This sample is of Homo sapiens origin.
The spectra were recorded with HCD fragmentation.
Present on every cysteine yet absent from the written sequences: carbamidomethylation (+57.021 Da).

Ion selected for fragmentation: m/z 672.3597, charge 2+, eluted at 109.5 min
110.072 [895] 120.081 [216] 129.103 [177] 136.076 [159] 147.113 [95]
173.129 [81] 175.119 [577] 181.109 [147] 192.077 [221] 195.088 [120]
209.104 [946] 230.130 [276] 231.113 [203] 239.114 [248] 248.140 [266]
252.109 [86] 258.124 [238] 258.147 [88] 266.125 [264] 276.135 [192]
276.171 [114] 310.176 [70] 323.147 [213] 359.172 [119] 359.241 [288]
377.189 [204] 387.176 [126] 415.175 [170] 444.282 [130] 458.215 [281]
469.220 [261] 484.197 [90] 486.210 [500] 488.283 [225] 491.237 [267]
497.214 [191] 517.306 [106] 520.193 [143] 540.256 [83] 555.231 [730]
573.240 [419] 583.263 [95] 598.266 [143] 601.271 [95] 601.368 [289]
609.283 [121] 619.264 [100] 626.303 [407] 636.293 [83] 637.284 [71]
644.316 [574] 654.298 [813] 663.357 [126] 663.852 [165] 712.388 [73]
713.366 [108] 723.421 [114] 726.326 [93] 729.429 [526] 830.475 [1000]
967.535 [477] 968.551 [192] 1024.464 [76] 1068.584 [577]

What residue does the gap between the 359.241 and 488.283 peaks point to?
Measured gap 129.042 versus residue mass 129.043: a match to glutamate (E).

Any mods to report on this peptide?
Nope.

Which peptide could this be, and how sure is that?
QFTHTQIEAIR (very high, 99%)

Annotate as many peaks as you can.
- immonium H, 110.072
- immonium F, 120.081
- y1, 175.119
- int TH, 239.114
- a2, 248.140
- b2-H2O, 258.124
- b2, 276.135
- b3-H2O, 359.172
- y3, 359.241
- y4, 488.283
- b4-NH3, 497.214
- b5-NH3, 598.266
- y5, 601.368
- p-H2O²⁺, 663.357
- b6-NH3, 726.326
- y6, 729.429
- y7, 830.475
- y8, 967.535
- y9, 1068.584

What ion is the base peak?
mz=830.475; ion=y7; description=the last 7 residues (TQIEAIR), charge 1+

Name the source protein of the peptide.
RNA helicase aquarius (AQR, O60306), residues 801 to 811.